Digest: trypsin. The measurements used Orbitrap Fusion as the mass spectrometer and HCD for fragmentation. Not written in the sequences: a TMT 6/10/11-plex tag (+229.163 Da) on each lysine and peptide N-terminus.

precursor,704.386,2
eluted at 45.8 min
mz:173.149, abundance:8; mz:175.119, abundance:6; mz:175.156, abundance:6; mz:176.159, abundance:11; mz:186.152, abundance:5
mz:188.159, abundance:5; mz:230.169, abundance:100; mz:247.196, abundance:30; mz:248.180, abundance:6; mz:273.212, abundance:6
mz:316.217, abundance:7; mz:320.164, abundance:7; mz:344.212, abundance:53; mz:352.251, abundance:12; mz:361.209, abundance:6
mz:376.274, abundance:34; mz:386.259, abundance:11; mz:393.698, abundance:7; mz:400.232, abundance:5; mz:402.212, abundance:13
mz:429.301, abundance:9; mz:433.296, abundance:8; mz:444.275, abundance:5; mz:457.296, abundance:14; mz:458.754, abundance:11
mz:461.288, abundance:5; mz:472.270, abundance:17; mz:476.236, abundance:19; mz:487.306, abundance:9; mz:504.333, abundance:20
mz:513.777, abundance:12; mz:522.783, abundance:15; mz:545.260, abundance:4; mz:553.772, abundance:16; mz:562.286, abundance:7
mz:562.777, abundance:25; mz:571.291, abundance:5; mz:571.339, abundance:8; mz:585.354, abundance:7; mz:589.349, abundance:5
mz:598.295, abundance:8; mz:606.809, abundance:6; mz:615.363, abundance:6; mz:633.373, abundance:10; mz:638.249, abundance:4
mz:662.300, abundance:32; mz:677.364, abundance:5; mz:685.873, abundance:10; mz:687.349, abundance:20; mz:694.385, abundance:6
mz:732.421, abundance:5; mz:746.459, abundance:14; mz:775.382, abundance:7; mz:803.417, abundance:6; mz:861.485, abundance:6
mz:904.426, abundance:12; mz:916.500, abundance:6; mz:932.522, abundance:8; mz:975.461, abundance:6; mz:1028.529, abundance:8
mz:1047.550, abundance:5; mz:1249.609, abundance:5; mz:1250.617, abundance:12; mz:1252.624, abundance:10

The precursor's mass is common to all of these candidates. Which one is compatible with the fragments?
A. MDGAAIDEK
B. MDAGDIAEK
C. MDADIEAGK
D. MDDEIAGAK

Candidate C.

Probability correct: 0.90
Assigned peaks:
376.27 → y(1)
433.30 → y(2)
504.33 → y(3)
633.37 → y(4)
746.46 → y(5)
861.49 → y(6)
932.52 → y(7)
1047.55 → y(8)
361.21 → b(1)
476.24 → b(2)
662.30 → b(4)
775.38 → b(5)
904.43 → b(6)
975.46 → b(7)
487.31 → y(3)-NH3
615.36 → y(4)-H2O
230.17 → intact tag